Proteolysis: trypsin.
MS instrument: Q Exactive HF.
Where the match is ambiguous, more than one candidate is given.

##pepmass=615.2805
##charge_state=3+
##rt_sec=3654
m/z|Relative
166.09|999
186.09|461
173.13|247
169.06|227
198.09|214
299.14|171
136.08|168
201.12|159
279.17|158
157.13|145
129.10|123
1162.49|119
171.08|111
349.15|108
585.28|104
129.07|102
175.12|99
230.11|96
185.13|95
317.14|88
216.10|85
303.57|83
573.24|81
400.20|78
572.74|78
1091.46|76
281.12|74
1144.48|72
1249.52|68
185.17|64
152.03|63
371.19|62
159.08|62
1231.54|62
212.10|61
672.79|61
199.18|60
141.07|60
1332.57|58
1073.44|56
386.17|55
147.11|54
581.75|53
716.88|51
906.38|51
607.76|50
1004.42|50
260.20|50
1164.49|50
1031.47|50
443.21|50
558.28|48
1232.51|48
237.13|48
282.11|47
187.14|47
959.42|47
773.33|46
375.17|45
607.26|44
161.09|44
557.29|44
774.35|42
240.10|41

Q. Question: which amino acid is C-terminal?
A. The residue is phenylalanine (F).

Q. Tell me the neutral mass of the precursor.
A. By the relation M = (m/z − 1.00728) × 3, M is 1842.820 Da.

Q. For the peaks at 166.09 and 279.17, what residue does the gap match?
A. The match is leucine or isoleucine (L/I): gap 113.08, residue mass 113.08.

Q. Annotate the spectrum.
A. 166.09 [y1], 279.17 [y2], 186.09 [b2], 349.15 [b3], 585.28 [b5], 773.33 [b7], 1004.42 [b10], 1091.46 [b11], 1162.49 [b12], 581.75 [b12++], 1249.52 [b13], 169.06 [b2-NH3], 1073.44 [b11-H2O], 1144.48 [b12-H2O], 572.74 [b12-H2O++], 573.24 [b12-NH3++], 1232.51 [b13-NH3], 1332.57 [b14-H2O], 141.07 [internal SA-H2O], 159.08 [internal SA], 173.13 [internal SL-CO], 198.09 [internal QS-H2O], 201.12 [internal SL], 212.10 [internal TQ-H2O], 216.10 [internal QS], 230.11 [internal TQ], 237.13 [internal VH], 299.14 [internal STQ-H2O], 317.14 [internal STQ], 400.20 [internal YVH], 136.08 [Y immonium]

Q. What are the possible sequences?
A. GQYVHMGSSGSASTQSLF (99%)

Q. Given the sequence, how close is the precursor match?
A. Against the calculated m/z of 615.2808, the error is -0.5 ppm.